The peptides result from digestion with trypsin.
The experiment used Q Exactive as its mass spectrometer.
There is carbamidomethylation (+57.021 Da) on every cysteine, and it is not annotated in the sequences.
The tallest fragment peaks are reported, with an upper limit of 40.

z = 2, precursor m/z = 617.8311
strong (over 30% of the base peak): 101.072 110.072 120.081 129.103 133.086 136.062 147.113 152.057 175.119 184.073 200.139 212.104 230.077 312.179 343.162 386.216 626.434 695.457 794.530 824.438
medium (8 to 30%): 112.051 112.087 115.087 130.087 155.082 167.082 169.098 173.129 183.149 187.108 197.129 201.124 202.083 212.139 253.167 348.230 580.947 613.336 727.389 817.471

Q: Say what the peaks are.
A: Imm-R-NH3 at 112.087 | y1-H2O+ at 129.103 | y1-NH3+ at 130.087 | y1+ at 147.113 | a2+ at 202.083 | b2+ at 230.077 | b3+ at 343.162 | y6-H3PO4++ at 348.230 | y5+ at 626.434 | y6-H3PO4+ at 695.457 | y7-H3PO4+ at 794.530

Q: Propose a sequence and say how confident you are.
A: NDLVS(ph)PLLRK
Confidence: confident
Other possibilities: -

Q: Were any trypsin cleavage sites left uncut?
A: The enzyme failed to cut after R9, giving a count of 1.

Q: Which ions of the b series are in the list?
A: b2 and b3.